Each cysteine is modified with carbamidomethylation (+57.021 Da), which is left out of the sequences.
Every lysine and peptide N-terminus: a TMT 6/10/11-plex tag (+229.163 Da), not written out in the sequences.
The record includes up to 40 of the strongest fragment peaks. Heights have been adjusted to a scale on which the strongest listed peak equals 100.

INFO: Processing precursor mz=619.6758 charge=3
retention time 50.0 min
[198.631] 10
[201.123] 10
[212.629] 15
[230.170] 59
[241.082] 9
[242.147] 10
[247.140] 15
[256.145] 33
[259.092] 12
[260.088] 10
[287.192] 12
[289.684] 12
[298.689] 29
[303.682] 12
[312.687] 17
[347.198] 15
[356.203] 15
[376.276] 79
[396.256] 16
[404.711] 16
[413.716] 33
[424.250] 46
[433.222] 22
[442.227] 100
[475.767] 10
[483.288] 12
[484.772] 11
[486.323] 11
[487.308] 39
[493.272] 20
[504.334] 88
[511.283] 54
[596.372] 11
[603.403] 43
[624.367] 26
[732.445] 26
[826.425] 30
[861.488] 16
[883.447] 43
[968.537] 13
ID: GHSLSDGLEEVQK
Match confidence: 99%
PTMs: only the fixed ones
Elemental formula: C74[13C]8H135N19[15N]2O27
Theoretical neutral mass: 1856.0045 Da
Intensity explained: 91%
Bonds covered: 12 of 12
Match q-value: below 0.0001
From protein: Metaxin-2 (MTX2, O75431)
Residues: 96-108
Precursor neutral mass: 1856.006 Da
Order not shown by the fragments: none
Identified fragments:
ion	m/z
int SL	201.123
b2^2	212.629
intact tag	230.170
int EE-H2O	241.082
b3-H2O^2	247.140
b3^2	256.145
int EE	259.092
int SDG	260.088
b1	287.192
b4-H2O^2	303.682
b4^2	312.687
b5-H2O^2	347.198
b5^2	356.203
y1	376.276
a2	396.256
b6-H2O^2	404.711
b6^2	413.716
b2	424.250
b7-H2O^2	433.222
b7^2	442.227
a3	483.288
y2-H2O	486.323
y2-NH3	487.308
b3-H2O	493.272
y2	504.334
b3	511.283
a4	596.372
y3	603.403
b4	624.367
y4	732.445
b6	826.425
y5	861.488
b7	883.447

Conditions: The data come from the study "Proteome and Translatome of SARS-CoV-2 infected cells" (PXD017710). Species of origin: Homo sapiens. Recorded for this sample: run type: fraction series; material: cells; fraction: 3. Protease: trypsin. Instrument used: Q Exactive HF. Fragmentation used: HCD.